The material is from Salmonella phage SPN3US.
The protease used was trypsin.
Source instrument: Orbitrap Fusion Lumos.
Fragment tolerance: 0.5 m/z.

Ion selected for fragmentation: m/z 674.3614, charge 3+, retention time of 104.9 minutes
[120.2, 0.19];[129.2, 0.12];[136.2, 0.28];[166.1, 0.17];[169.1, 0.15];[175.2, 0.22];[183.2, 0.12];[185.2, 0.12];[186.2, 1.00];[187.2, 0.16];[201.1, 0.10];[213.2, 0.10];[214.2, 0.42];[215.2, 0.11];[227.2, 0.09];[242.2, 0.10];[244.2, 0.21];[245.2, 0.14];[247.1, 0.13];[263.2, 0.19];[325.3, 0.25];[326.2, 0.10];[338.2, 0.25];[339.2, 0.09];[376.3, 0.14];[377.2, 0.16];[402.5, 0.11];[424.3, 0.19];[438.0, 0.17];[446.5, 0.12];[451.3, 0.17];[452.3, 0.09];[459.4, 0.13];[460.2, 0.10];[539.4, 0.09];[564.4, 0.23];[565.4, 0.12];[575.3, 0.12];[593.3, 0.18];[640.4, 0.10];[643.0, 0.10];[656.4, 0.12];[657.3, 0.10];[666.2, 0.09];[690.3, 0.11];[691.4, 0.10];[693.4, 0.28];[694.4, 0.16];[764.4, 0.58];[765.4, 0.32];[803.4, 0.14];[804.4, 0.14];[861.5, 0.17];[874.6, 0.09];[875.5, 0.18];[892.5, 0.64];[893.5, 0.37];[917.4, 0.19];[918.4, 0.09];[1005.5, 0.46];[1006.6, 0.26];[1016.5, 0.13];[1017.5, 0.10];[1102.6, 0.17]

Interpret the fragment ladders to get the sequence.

For the precursor at m/z 674.3614 in charge state 3+, the neutral mass is 2020.062 Da.

The y series goes from the C-terminus, and its starting value is water plus a proton (19.018):
y1 175.2: +156.2 = R
y2 338.2: +163.0 = Y
y3 451.3: +113.1 = L/I
y4 564.4: +113.1 = L/I
y5 693.4: +129.0 = E
y6 764.4: +71.0 = A
y7 892.5: +128.1 = K/Q
y8 1005.5: +113.0 = L/I
Last y ion to MH+: 1015.6 = an unresolved gap

b ions: N-terminus first, starting mass one proton (1.007):
b2 214.2: +213.2 = possibly G + R, or N + V (order not shown)
b3 377.2: +163.0 = Y
b5 593.3: +216.1 = possibly D + T, or E + S (order not shown)
b6 690.3: +97.0 = P
b7 803.4: +113.1 = L/I
b8 917.4: +114.0 = N
b9 1016.5: +99.1 = V

From these steps alone: {213.2}Y{216.1}PLNVL(K/Q)AELLYR. Each L may be isoleucine.

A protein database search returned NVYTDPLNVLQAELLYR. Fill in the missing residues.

NV weighs 213.111, for the gap of 213.2.
TD weighs 216.075, for the gap of 216.1.
The whole peptide comes to 2020.063 Da, against 2020.062 measured.

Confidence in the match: 99%
Ion assignments:
* 136.2 = immonium Y
* 175.2 = y1+
* 186.2 = a2+
* 214.2 = b2+
* 338.2 = y2+
* 377.2 = b3+
* 451.3 = y3+
* 459.4 = b8++
* 564.4 = y4+
* 575.3 = b5-H2O+
* 593.3 = b5+
* 690.3 = b6+
* 693.4 = y5+
* 694.4 = y5+ iso1
* 764.4 = y6+
* 765.4 = y6+ iso1
* 803.4 = b7+
* 875.5 = y7-NH3+
* 892.5 = y7+
* 893.5 = y7+ iso1
* 917.4 = b8+
* 918.4 = b8+ iso1
* 1005.5 = y8+
* 1006.6 = y8+ iso1
* 1016.5 = b9+
* 1017.5 = b9+ iso1